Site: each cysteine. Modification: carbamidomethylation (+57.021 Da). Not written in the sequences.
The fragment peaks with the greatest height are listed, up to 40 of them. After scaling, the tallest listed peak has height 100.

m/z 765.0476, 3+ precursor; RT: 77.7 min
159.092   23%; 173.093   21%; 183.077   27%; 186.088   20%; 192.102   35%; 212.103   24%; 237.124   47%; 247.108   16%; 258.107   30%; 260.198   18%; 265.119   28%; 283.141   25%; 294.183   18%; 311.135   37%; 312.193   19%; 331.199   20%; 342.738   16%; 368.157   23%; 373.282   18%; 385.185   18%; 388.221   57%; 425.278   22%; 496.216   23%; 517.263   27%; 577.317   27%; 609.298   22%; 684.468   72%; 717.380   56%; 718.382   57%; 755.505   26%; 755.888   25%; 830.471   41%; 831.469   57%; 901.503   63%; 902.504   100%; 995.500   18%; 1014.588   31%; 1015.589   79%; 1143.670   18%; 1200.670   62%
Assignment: YTISPHGSGYGSDDTAPTIIIK (0.60)
Neutral mass: 2292.121 Da
What each peak is: y(6) 684.468 | a(2) 237.124 | b(2) 265.119 | y(7) 755.505 | y(3) 373.282 | y(2) 260.198 | b(2)-H2O 247.108 | y(6)²⁺ 342.738
Probable second peptide in the scan: EAGAGQLAISLEGPSK/2 at m/z 764.41, with b(3) 258.107 | y(3) 331.199 | y(4) 388.221 | y(5) 517.263 | y(7) 717.380 | y(8) 830.471 | y(9) 901.503 | y(10) 1014.588

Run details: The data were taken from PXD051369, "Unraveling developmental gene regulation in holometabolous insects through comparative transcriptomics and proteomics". The sample was sourced from Bombyx mori. Experimental condition: material: whole animal; time: pupa, day 3 post-pupation; stage: pupa. Enzyme: trypsin. How were the spectra acquired? On Orbitrap Exploris 480, using HCD.